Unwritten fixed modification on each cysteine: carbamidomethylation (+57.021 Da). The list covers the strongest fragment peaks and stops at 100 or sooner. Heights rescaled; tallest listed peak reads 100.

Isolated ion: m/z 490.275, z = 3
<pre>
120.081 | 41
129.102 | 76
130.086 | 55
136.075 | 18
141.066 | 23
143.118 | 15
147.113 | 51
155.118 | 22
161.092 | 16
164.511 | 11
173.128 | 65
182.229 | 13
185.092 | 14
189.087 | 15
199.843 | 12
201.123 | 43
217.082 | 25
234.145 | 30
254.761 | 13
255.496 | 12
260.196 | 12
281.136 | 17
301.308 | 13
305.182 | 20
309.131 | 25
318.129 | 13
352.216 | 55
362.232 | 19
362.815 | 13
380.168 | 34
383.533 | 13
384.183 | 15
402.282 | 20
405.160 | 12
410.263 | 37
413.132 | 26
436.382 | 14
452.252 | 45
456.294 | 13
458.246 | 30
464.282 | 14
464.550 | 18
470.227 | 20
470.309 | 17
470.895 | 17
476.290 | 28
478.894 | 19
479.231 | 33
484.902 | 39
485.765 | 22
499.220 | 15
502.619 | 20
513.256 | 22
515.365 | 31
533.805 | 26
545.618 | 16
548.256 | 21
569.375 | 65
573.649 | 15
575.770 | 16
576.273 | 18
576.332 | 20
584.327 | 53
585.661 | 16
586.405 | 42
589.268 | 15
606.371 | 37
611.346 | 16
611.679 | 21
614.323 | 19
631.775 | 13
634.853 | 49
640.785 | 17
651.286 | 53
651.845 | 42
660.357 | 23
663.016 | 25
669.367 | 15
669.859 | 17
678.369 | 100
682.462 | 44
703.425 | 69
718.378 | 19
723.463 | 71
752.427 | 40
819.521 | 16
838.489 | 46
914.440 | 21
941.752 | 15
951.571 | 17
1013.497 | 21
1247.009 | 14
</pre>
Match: LSTTDIDHALRVK
Conf.: 99%
Calculated monoisotopic mass: 1467.8045 Da | Share of listed intensity explained: 37% | Backbone bonds with an ion: 11 of 12 | From protein: Transcription initiation factor TFIID subunit 6 (LOC113492730, A0A7E5VCY3) | Protein positions: 64-76 | Stretches of unproven order: R11-V12
Matched peaks: y(12)++ 678.369 | y(1)-H2O 129.102 | y(6) 723.463 | y(5)-NH3 569.375 | a(2) 173.128 | y(1)-NH3 130.086 | y(10)++ 584.327 | y(1) 147.113 | y(11)++ 634.853 | y(7) 838.489 | b(2) 201.123 | y(5) 586.405 | y(4) 515.365 | y(8)++ 476.290 | y(9)++ 533.805 | y(3) 402.282 | y(6)++ 362.232 | y(8) 951.571 | y(12)-NH3++ 669.859 | y(12)-H2O++ 669.367 | TTD internal 318.129 | STTD internal 405.160

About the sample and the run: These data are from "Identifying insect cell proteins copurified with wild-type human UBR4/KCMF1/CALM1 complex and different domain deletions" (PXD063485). Sample: Trichoplusia ni. Conditions of this sample: strain: High Five cells; material: purified recombinant human UBR4/KCMF1/CALM1 complex with copurified insect proteins; extract: HisTrap affinity and size-exclusion purification. Protein cleavage by trypsin. Instrument used: Orbitrap Exploris 480. Fragmentation used: HCD.